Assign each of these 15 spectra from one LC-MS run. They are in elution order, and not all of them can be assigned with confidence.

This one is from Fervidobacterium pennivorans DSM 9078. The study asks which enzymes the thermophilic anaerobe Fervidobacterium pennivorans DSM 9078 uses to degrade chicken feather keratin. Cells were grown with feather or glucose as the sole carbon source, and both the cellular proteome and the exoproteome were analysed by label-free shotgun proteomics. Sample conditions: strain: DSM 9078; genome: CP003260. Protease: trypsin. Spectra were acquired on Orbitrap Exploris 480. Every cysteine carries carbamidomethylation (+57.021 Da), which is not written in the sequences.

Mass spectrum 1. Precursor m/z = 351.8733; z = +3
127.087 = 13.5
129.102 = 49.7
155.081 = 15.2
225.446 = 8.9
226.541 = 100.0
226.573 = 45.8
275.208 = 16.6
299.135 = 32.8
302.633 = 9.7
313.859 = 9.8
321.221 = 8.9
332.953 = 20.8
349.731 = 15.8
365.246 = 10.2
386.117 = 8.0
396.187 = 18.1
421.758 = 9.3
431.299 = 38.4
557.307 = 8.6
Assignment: GGPGSGPIGVKK (prob. 90%)
Modified residues: none; Share of listed intensity explained: 45%; Bonds covered: 6 of 11; Termini: one end was not made by the enzyme
Annotated peaks: 129.102 -> y1-H2O | 431.299 -> y4 | 299.135 -> GPGS internal | 396.187 -> PGSGP internal | 275.208 -> y2 | 349.731 -> y7++ | 313.859 -> y10+++ | 421.758 -> y9++ | 321.221 -> y6++

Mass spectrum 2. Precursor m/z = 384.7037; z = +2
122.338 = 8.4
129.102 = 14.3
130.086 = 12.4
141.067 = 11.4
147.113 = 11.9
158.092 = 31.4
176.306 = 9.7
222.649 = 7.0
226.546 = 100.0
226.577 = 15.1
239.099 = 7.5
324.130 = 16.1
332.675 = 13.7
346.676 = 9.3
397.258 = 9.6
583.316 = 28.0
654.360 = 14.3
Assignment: NAGEHIK (prob. 98%)
Modified residues: none; Share of listed intensity explained: 43%; Bonds covered: 4 of 6; Termini: one end was not made by the enzyme
Annotated peaks: 158.092 -> a2 | 583.316 -> y5 | 324.130 -> GEH internal | 654.360 -> y6 | 129.102 -> y1-H2O | 130.086 -> y1-NH3 | 147.113 -> y1 | 397.258 -> y3

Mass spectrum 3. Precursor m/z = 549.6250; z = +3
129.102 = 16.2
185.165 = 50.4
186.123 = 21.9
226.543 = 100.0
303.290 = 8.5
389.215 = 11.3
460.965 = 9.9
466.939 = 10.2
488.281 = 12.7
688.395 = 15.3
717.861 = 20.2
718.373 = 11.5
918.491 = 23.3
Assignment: VIDSEGKTETVVVDR (prob. 90%)
Modified residues: none; Share of listed intensity explained: 50%; Bonds covered: 5 of 14; Termini: one end was not made by the enzyme
Annotated peaks: 185.165 -> a2 | 918.491 -> y8 | 186.123 -> GK internal | 717.861 -> y13++ | 688.395 -> y6 | 488.281 -> y4 | 389.215 -> y3

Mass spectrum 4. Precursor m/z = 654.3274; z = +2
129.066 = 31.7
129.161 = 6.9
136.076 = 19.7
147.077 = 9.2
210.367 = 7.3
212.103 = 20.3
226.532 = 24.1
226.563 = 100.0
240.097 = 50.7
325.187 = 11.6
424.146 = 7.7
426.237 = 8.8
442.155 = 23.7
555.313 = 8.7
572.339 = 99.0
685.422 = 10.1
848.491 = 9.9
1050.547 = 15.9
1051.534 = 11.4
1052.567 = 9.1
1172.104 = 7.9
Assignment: EQSDYIPNLTK (prob. 90%)
Modified residues: none; Share of listed intensity explained: 56%; Bonds covered: 4 of 10; Termini: one end was not made by the enzyme
Annotated peaks: 572.339 -> y5 | 240.097 -> b2-H2O | 442.155 -> b4-H2O | 212.103 -> PN internal | 136.076 -> immonium Y | 1050.547 -> y9 | 325.187 -> IPN internal | 685.422 -> y6 | 848.491 -> y7 | 426.237 -> PNLT internal | 555.313 -> y5-NH3

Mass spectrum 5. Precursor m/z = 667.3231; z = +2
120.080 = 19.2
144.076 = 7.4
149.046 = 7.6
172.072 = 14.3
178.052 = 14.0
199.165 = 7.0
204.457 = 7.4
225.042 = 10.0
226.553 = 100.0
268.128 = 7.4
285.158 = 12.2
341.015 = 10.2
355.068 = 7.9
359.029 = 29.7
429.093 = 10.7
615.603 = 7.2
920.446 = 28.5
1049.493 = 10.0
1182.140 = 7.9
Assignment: NGLEPDRDVTFA (prob. 85%)
Modified residues: none; Share of listed intensity explained: 31%; Bonds covered: 3 of 11; Termini: one end was not made by the enzyme
Annotated peaks: 920.446 -> y8 | 120.080 -> immonium F | 172.072 -> b2 | 285.158 -> b3 | 1049.493 -> y9 | 268.128 -> b3-NH3 | 144.076 -> a2

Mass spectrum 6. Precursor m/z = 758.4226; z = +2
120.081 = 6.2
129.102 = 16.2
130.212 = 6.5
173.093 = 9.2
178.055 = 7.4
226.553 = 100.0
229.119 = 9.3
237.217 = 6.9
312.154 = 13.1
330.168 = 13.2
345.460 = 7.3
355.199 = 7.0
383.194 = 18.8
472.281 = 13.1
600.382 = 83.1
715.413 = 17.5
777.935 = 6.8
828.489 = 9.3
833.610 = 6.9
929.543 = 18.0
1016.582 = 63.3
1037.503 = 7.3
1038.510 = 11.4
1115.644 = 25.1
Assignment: LDTAVSTLDPTVRK (prob. 99%)
Modified residues: none; Share of listed intensity explained: 61%; Bonds covered: 8 of 13; Termini: one end was not made by the enzyme
Annotated peaks: 600.382 -> y5 | 1016.582 -> y9 | 1115.644 -> y10 | 383.194 -> b4-H2O | 929.543 -> y8 | 715.413 -> y6 | 129.102 -> y1-H2O | 330.168 -> b3 | 312.154 -> b3-H2O | 229.119 -> b2 | 828.489 -> y7 | 173.093 -> TA internal

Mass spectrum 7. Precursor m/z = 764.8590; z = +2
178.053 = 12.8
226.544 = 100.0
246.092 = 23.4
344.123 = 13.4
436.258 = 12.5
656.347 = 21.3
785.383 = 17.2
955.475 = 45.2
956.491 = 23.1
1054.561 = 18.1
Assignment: MNNDVGLEGYAAFK (prob. 90%)
Modified residues: none; Share of listed intensity explained: 53%; Bonds covered: 6 of 13; Termini: one end was not made by the enzyme
Annotated peaks: 955.475 -> y9 | 246.092 -> b2 | 656.347 -> y6 | 1054.561 -> y10 | 785.383 -> y7 | 344.123 -> NND internal | 436.258 -> y4

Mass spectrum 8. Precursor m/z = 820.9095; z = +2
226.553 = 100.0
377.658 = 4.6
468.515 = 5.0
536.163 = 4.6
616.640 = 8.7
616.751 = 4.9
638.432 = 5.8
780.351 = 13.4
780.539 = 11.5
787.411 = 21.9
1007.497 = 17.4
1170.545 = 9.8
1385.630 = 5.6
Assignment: GVVNTYGYPIELCR (prob. 90%)
Modified residues: only the fixed ones; Share of listed intensity explained: 26%; Bonds covered: 4 of 13; Termini: one end was not made by the enzyme
Annotated peaks: 787.411 -> y6 | 1007.497 -> y8 | 1170.545 -> y9 | 1385.630 -> y11

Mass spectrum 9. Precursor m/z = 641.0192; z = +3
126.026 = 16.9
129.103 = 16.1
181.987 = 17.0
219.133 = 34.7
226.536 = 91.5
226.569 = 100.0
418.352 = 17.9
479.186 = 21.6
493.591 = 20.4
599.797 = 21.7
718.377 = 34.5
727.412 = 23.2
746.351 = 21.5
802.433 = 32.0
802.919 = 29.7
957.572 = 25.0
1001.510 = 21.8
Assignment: KDIVFVVGVPHEDPAVIS (prob. 60%)
Annotated peaks: 219.133 -> y2 | 718.377 -> b13++ | 802.433 -> b15++ | 957.572 -> b9 | 479.186 -> PHED internal

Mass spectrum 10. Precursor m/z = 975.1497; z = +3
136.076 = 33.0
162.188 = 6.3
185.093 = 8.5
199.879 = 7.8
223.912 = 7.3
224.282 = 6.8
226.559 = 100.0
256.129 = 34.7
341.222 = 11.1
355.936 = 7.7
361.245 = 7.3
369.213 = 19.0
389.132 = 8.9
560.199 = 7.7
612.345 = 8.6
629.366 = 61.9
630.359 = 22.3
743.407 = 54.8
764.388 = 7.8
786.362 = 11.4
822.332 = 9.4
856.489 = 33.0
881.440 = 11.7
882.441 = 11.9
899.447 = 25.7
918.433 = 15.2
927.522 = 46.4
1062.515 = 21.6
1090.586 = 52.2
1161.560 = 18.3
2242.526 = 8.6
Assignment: SPAIGSDGTIYVGSEDGNLYAINPNGTLK (prob. 90%)
Modified residues: none; Share of listed intensity explained: 68%; Bonds covered: 13 of 28; Termini: one end was not made by the enzyme
Annotated peaks: 629.366 -> y6 | 743.407 -> y7 | 1090.586 -> y10 | 927.522 -> y9 | 256.129 -> b3 | 136.076 -> immonium Y | 856.489 -> y8 | 899.447 -> b10 | 1062.515 -> b11 | 369.213 -> b4 | 1161.560 -> b12 | 882.441 -> b10-H2O M+1 | 881.440 -> b10-H2O | 786.362 -> b9 | 389.132 -> GSED internal | 612.345 -> y6-NH3 | 185.093 -> b2 | 361.245 -> y3

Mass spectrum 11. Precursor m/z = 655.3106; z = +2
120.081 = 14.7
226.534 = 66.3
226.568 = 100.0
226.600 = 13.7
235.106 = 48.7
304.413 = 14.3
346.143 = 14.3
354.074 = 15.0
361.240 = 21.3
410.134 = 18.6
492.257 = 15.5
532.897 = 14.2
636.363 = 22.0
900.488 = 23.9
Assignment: DFM(ox)YTFQLTK (prob. 50%)
Annotated peaks: 235.106 -> a2 | 900.488 -> y7 | 636.363 -> y5 | 361.240 -> y3 | 410.134 -> b3 | 120.081 -> immonium F | 346.143 -> b3-CH4SO

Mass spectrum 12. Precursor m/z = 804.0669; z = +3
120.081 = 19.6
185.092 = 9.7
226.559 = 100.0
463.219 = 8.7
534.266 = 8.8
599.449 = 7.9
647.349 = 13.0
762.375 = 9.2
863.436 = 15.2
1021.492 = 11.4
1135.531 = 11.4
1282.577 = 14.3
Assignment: LEGAGSSTGIAALFNGTTDIANSSR (prob. 90%)
Modified residues: none; Share of listed intensity explained: 49%; Bonds covered: 8 of 24; Termini: one end was not made by the enzyme
Annotated peaks: 120.081 -> immonium F | 863.436 -> y8 | 1282.577 -> y12 | 647.349 -> y6 | 1021.492 -> y10 | 1135.531 -> y11 | 762.375 -> y7 | 534.266 -> y5 | 463.219 -> y4

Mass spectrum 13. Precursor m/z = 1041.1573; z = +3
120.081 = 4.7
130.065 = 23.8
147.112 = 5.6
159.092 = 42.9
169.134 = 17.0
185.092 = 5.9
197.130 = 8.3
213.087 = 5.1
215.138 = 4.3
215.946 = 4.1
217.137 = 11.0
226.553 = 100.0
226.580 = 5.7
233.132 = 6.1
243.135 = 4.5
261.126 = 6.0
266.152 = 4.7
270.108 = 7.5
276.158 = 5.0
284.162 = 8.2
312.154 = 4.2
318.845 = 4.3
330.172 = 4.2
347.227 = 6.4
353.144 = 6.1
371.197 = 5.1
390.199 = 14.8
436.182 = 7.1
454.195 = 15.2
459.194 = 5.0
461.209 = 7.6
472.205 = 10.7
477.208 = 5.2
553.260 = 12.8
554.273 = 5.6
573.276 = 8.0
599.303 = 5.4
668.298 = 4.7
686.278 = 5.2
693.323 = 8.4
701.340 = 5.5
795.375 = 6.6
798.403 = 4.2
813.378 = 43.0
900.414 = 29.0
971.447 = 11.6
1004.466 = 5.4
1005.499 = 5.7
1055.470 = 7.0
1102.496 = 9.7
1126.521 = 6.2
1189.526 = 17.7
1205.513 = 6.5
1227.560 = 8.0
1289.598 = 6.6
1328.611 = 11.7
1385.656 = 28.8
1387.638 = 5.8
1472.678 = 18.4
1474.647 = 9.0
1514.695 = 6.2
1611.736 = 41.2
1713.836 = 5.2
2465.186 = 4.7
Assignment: M(ox)IDTLFN(deam)GLAIEQWSPVSMASPYYNEK (prob. 85%)
Modified residues: oxidation on M1 and deamidation on N7; Share of listed intensity explained: 47%; Bonds covered: 13 of 26
Annotated peaks: 813.378 -> y6 | 159.092 -> immonium W | 900.414 -> y7 | 1385.656 -> y12 | 1472.678 -> y13 | 1189.526 -> y10 | 390.199 -> y3 | 553.260 -> y4 | 971.447 -> y8 | 1102.496 -> y9 | 693.323 -> y12++ | 197.130 -> b2-CH4SO | 284.162 -> SPV internal | 573.276 -> PVSMAS internal | 795.375 -> y6-H2O | 1126.521 -> y20-H2O++ | 233.132 -> a2 | 261.126 -> b2 | 185.092 -> SP internal | 147.112 -> y1 | 1004.466 -> b9-H2O | 477.208 -> b4 | 371.197 -> IEQ internal | 459.194 -> b4-H2O | 276.158 -> y2 | 120.081 -> immonium F | 266.152 -> SPV-H2O internal | 243.135 -> IE internal | 215.138 -> TL internal | 312.154 -> b3-CH4SO

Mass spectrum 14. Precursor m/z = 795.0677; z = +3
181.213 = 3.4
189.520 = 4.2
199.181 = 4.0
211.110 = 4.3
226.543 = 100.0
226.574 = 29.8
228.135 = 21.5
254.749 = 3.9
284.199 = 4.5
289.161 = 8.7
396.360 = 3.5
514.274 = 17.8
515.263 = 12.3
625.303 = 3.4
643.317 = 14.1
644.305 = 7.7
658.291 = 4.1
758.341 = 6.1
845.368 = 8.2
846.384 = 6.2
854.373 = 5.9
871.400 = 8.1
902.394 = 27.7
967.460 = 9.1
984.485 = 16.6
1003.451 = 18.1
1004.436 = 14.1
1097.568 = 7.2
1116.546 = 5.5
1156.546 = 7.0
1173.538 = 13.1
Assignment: LNVGDWDAIIIGLTGSDEPQGGR (prob. 99%)
Modified residues: none; Share of listed intensity explained: 52%; Bonds covered: 13 of 22; Termini: one end was not made by the enzyme
Annotated peaks: 902.394 -> y9 | 228.135 -> b2 | 1003.451 -> y10 | 514.274 -> y5 | 984.485 -> b9 | 643.317 -> y6 | 1173.538 -> y12 | 967.460 -> b9-NH3 | 289.161 -> y3 | 845.368 -> y8 | 871.400 -> b8 | 1097.568 -> b10 | 1156.546 -> y12-NH3 | 758.341 -> y7 | 854.373 -> b8-NH3 | 1116.546 -> y11 | 284.199 -> IIG internal | 211.110 -> b2-NH3 | 625.303 -> y6-H2O

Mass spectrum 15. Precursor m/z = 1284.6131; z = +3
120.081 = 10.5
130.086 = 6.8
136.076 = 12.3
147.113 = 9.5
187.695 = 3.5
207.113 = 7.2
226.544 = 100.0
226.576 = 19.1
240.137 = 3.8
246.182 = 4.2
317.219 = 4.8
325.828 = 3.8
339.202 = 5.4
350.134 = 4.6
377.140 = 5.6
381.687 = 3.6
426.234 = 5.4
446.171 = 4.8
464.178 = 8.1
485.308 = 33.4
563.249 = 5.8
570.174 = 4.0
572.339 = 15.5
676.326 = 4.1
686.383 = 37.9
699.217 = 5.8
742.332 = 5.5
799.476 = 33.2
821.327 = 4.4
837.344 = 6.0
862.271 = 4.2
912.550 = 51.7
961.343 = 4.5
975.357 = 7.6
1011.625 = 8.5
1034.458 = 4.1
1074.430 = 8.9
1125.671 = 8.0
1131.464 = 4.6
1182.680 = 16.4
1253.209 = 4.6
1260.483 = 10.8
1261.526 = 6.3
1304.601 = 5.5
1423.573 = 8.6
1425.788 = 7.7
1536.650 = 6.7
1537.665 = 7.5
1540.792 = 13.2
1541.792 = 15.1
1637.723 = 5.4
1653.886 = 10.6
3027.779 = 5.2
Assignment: YEGLVCDFM(ox)EYLVSFGGDVLDDQGNVIINSPAAVK picked at isotope +1 (prob. 99%)
Modified residues: oxidation on M9; Share of listed intensity explained: 59%; Bonds covered: 20 of 34
Annotated peaks: 912.550 -> y9 | 686.383 -> y7 | 485.308 -> y5 | 799.476 -> y8 | 1182.680 -> y12 | 572.339 -> y6 | 1541.792 -> y15 M+1 | 1540.792 -> y15 | 136.076 -> immonium Y | 1260.483 -> b10 | 1653.886 -> y16 | 120.081 -> immonium F | 147.113 -> y1 | 1423.573 -> b11 | 1011.625 -> y10 | 1125.671 -> y11 | 1425.788 -> y14 | 1537.665 -> b12 M+1 | 130.086 -> y1-NH3 | 1536.650 -> b12 | 837.344 -> b7 | 339.202 -> PAAV internal | 317.219 -> y3 | 1131.464 -> b9 | 350.134 -> b3 | 246.182 -> y2 | 240.137 -> PAA internal